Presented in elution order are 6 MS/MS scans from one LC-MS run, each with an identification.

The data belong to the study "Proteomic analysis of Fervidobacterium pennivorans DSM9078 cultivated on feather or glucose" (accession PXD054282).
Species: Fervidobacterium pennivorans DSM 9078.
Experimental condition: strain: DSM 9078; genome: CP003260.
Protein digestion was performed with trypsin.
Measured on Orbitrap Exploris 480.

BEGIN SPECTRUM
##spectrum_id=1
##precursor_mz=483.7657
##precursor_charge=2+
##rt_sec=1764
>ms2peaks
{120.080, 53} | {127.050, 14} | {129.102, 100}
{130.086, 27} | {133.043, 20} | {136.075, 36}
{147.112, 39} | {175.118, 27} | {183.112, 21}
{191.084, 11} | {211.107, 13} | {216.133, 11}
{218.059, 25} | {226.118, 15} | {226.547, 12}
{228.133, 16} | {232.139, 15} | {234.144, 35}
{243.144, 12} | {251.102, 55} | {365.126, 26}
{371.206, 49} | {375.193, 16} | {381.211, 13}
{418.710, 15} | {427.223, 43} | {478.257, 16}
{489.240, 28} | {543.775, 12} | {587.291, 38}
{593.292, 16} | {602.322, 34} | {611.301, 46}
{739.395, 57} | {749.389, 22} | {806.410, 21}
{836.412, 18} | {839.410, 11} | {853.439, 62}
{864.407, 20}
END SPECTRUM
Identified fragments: y1-H2O 129.10 | y7 853.44 | y6 739.40 | imm(F) 120.08 | y5 611.30 | y7++ 427.22 | y1 147.11 | y2 234.14 | y1-NH3 130.09 | y7-NH3 836.41 | y5-H2O 593.29 | b2 228.13 | y7-NH3++ 418.71 | b2-NH3 211.11 | y3 381.21 | internal NK 243.14 | y2-H2O 216.13
Matches: {"INKETFSK": "firm, 99%"}
Precursor error: -1.4 ppm
Source protein: Phosphoglycerate dehydrogenase-like oxidoreductase (Ferpe_0341, H9UAD9)

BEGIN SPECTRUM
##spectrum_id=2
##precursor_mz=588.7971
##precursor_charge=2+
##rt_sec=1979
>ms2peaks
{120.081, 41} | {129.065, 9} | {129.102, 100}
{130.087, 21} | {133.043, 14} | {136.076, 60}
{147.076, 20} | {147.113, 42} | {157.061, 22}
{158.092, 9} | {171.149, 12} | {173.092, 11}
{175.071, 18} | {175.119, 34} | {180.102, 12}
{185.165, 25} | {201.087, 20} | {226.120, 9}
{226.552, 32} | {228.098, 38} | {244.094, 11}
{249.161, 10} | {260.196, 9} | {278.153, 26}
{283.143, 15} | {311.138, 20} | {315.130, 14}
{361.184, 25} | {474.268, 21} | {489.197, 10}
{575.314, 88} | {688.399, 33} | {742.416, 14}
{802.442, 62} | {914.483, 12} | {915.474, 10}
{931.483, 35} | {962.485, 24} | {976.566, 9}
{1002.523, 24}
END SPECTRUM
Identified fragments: y5 575.31 | y7 802.44 | b3-H2O 228.10 | y8 931.48 | y1 175.12 | y6 688.40 | y3 361.18 | y9 1002.52 | b2-H2O 157.06 | y4 474.27 | internal AE 201.09 | a2 147.08 | b2 175.07 | internal AEN 315.13 | internal EN 244.09 | internal AE-CO 173.09 | b5 489.20 | y1-NH3 158.09
Matches: {"SSAENITLGER": "firm, 99%"}
Precursor error: +1.2 ppm
Source protein: Replication restart protein PriA (priA, H9UED1)

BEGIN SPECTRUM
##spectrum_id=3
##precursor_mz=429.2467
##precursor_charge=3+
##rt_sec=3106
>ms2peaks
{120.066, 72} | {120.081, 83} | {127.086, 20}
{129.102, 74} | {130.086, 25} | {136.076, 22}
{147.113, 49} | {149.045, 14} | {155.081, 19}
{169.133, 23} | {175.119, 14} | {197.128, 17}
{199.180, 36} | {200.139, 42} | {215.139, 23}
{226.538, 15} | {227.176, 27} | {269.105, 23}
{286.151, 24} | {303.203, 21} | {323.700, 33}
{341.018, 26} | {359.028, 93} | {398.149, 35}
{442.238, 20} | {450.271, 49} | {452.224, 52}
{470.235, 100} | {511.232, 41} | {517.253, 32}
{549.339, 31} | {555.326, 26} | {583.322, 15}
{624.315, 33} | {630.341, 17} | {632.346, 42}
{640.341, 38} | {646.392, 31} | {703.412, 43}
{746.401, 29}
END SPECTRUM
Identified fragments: b4 470.24 | imm(F) 120.08 | y1-H2O 129.10 | b4-H2O 452.22 | y1 147.11 | y4 450.27 | y7 703.41 | b6 640.34 | y6++ 323.70 | y5 549.34 | y6 646.39 | a5 555.33 | y1-NH3 130.09 | b2 286.15 | internal PV-CO 169.13 | y3 303.20 | a4 442.24 | internal GP-CO 127.09 | internal GP 155.08 | internal PV 197.13 | b5 583.32
Matches: {"REPSLGPVFGVK": "firm, 99%"}
Precursor error: -0.6 ppm
Source protein: Formate--tetrahydrofolate ligase (fhs, H9UD42)

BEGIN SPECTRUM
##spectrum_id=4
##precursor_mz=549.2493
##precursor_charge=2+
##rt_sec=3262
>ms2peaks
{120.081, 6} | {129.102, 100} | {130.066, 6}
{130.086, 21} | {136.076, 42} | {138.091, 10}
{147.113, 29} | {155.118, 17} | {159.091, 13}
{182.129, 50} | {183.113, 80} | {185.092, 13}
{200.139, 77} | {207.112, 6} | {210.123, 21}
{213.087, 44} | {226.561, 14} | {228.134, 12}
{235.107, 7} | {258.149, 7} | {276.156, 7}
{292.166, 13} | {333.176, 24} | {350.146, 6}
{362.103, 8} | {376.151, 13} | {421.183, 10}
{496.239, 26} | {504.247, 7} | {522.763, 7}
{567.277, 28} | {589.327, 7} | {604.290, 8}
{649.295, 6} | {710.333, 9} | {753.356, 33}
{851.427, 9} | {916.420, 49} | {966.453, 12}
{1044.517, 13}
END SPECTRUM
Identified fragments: y1-H2O 129.10 | y1 147.11 | y1-NH3 130.09 | y8 966.45 | y7 851.43 | b3 362.10 | y2-H2O 258.15 | y2 276.16 | y5 589.33 | imm(F) 120.08
Matches: {"MDDFANKEK": "good, 90%"}
Precursor error: -1.7 ppm
Source protein: Chemotaxis signal transduction protein (Ferpe_1035, H9UCA0)

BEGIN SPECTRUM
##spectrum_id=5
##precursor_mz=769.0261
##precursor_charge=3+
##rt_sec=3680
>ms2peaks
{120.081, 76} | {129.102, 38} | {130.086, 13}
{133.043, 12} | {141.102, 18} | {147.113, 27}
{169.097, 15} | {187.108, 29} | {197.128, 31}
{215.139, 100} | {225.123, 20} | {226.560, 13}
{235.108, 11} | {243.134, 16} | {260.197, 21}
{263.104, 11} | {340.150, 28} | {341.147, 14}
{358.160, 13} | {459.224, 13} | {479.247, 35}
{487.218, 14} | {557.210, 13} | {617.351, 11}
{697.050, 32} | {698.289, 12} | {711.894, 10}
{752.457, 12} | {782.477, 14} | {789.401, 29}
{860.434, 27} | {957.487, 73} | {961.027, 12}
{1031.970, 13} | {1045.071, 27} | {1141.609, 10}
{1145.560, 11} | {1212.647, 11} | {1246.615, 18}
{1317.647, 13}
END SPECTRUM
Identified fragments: a2 215.14 | imm(F) 120.08 | y9 957.49 | y1-H2O 129.10 | y9++ 479.25 | internal VS 187.11 | y7 789.40 | b3-H2O 340.15 | y1 147.11 | y8 860.43 | y2 260.20 | b2-H2O 225.12 | internal PA-CO 141.10 | y12 1246.62 | b2 243.13 | internal PA 169.10 | internal PAGD 341.15 | b4-H2O 487.22 | y13 1317.65 | y19++ 1031.97 | b3 358.16 | y1-NH3 130.09 | imm(C(cam)) 133.04 | y11 1145.56 | internal DF 263.10 | internal DF-CO 235.11 | y5 617.35
Matches: {"EIDFVSC(cam)HATSTPAGDEVELK": "firm, 99%"}
Precursor error: -0.7 ppm
Source protein: 3-oxoacyl-[acyl-carrier-protein] synthase 2 (Ferpe_0891, H9UBW0)

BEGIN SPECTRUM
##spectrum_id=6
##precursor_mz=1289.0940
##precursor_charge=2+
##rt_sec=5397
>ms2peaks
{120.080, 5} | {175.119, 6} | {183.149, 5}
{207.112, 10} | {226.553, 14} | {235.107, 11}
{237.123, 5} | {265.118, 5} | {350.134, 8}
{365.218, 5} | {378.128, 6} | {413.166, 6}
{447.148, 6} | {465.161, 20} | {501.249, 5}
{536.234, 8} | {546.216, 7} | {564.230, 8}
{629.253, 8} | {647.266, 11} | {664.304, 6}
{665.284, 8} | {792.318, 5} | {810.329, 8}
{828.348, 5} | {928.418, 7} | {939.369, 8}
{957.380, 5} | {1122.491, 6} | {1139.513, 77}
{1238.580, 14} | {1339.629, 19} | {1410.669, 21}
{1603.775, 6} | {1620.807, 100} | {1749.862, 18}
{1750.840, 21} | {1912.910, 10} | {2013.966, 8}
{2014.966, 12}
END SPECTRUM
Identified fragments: y13 1620.81 | y8 1139.51 | y11 1410.67 | b16 1750.84 | b4 465.16 | b12 1339.63 | y14 1749.86 | b11 1238.58 | y16 isotope 2014.97 | b2 235.11 | b6-H2O 647.27 | y15 1912.91 | a2 207.11 | y16 2013.97 | b6 665.28 | a5 536.23 | b3 350.13 | b5 564.23 | b7-H2O 810.33 | b8-H2O 939.37 | y6 928.42 | b5-H2O 546.22 | internal FDN(deam) 378.13 | y4 664.30 | y1 175.12 | y8-NH3 1122.49 | b4-H2O 447.15 | y13-NH3 1603.78 | b8 957.38 | imm(F) 120.08 | internal TY 265.12 | b7 828.35 | internal TY-CO 237.12 | y3 501.25
Matches: {"SFDN(deam)VTYEPIATVPNTYYYYR": "firm, 99%"}
Precursor error: -0.5 ppm
Source protein: Uncharacterized protein (Ferpe_1343, H9UD27)